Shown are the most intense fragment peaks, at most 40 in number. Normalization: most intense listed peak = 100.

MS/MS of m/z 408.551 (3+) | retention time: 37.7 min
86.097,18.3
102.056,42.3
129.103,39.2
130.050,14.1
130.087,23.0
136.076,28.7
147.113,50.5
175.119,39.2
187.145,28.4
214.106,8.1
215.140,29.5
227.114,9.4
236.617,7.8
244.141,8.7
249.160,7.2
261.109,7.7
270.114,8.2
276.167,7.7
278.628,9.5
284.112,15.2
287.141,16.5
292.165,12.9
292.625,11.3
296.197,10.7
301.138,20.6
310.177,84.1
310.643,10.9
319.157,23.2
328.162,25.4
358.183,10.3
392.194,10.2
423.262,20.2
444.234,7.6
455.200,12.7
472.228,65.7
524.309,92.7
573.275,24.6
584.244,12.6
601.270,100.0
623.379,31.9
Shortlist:
- SRNNEVTLYK - confident
Explained intensity: 80%
Bond coverage: 8 of 9
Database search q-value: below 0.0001
Measured neutral mass: 1222.631 Da
Residues the ladder does not order: S1-R2
Peak annotations:
86.097,18.3 <immonium L/I>
102.056,42.3 <immonium E>
129.103,39.2 <y1-H2O>
130.050,14.1 <unassigned>
130.087,23.0 <y1-NH3>
136.076,28.7 <immonium Y>
147.113,50.5 <y1>
175.119,39.2 <unassigned>
187.145,28.4 <internal TL-CO>
214.106,8.1 <unassigned>
215.140,29.5 <internal TL>
227.114,9.4 <b2-NH3>
236.617,7.8 <b4 2+>
244.141,8.7 <b2>
249.160,7.2 <unassigned>
261.109,7.7 <unassigned>
270.114,8.2 <unassigned>
276.167,7.7 <unassigned>
278.628,9.5 <unassigned>
284.112,15.2 <unassigned>
287.141,16.5 <unassigned>
292.165,12.9 <y2-H2O>
292.625,11.3 <b5-NH3 2+>
296.197,10.7 <unassigned>
301.138,20.6 <b5 2+>
310.177,84.1 <y2>
310.643,10.9 <unassigned>
319.157,23.2 <unassigned>
328.162,25.4 <unassigned>
358.183,10.3 <b3>
392.194,10.2 <b7-H2O 2+>
423.262,20.2 <y3>
444.234,7.6 <a4>
455.200,12.7 <b4-NH3>
472.228,65.7 <b4>
524.309,92.7 <y4>
573.275,24.6 <a5>
584.244,12.6 <b5-NH3>
601.270,100.0 <b5>
623.379,31.9 <y5>

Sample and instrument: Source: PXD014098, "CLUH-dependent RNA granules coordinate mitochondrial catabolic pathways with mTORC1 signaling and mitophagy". The analysed material came from Mus musculus. The sample: material: primary hepatocytes; genotype: liver-specific Cluh knockout. Peptides were produced with trypsin as the protease. Mass spectrometer: Q Exactive. Fragmentation method: HCD.